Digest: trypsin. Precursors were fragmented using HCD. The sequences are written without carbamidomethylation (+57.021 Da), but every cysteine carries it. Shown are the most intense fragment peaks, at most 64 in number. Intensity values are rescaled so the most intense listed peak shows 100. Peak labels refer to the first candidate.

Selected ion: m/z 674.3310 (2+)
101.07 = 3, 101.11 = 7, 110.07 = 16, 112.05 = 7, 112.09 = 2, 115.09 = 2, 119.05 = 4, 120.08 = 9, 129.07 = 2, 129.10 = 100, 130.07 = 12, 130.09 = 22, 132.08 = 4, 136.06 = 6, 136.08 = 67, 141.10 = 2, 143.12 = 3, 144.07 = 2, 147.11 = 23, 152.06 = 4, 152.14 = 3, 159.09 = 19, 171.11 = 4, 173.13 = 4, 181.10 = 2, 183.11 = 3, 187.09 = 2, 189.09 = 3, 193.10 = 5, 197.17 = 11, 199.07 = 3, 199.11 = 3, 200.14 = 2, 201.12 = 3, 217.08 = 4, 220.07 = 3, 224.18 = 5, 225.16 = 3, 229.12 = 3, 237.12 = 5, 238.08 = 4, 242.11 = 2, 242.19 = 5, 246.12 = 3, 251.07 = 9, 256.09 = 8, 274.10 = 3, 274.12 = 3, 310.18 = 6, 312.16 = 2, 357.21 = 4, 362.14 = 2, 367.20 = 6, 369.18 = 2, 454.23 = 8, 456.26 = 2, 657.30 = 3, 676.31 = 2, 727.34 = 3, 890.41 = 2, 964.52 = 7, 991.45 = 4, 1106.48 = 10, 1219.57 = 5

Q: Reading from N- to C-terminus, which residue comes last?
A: Lysine, i.e. K.

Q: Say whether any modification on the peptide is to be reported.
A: No, there is none to report.

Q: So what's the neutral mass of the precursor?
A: 1346.647 Da, found by subtracting 1.00728 from the m/z and multiplying the difference by 2.

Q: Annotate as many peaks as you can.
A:
101.11 → a1
129.10 → y1-H2O
130.09 → y1-NH3
136.08 → imm Y
147.11 → y1
159.09 → imm W
189.09 → internal DT-CO
199.07 → internal DT-H2O
201.12 → internal LD-CO
217.08 → internal DT
224.18 → b2-H2O
225.16 → b2-NH3
229.12 → internal LD
242.19 → b2
246.12 → internal SW-CO
274.12 → internal SW
310.18 → y2
357.21 → b3
367.20 → y3
454.23 → y4
727.34 → y6
890.41 → y7
991.45 → y8
1106.48 → y9
1219.57 → y10

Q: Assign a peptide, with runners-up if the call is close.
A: KLDTYSWSGYK
Reliability: confident, 99%

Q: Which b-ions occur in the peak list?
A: b2 and b3.

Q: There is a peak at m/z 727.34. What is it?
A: The ion observed at m/z 727.34 is y6. It represents the last 6 residues (SWSGYK), charge 1+.

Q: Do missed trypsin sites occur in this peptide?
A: Missed cleavage count: 1; located after K1.